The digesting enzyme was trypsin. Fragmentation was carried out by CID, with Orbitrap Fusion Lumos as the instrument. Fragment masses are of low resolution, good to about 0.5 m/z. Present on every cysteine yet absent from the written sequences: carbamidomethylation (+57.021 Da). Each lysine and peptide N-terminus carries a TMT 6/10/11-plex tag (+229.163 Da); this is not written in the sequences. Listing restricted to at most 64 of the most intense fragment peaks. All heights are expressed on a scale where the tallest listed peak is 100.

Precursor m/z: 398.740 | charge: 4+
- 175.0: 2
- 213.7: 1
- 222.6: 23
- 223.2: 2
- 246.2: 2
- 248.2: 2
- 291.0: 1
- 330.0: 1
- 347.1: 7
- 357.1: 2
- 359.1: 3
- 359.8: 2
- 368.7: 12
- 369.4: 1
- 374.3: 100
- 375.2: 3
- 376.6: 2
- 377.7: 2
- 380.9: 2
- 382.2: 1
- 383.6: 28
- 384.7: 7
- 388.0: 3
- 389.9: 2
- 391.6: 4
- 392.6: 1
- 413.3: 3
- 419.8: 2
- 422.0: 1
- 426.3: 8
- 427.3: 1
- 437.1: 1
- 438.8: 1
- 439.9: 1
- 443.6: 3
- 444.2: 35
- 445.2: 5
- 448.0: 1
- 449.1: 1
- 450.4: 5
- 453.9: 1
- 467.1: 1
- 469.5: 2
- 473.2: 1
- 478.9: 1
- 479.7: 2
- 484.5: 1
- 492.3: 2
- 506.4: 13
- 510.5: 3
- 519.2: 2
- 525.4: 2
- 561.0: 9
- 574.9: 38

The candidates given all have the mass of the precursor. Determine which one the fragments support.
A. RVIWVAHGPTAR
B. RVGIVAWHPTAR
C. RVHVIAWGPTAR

Answer: B (RVGIVAWHPTAR). The b and y ion matches total 10 for A, 15 for B and 8 for C.

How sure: near certain
Fragment ions: y1 175.0, y4²⁺ 222.6, y3 347.1, b8³⁺ 383.6, b6²⁺ 413.3, y4-H2O 426.3, y4-H2O iso1 427.3, y4 444.2, y4 iso1 445.2, y8²⁺ 469.5, b7²⁺ 506.4, b8²⁺ 574.9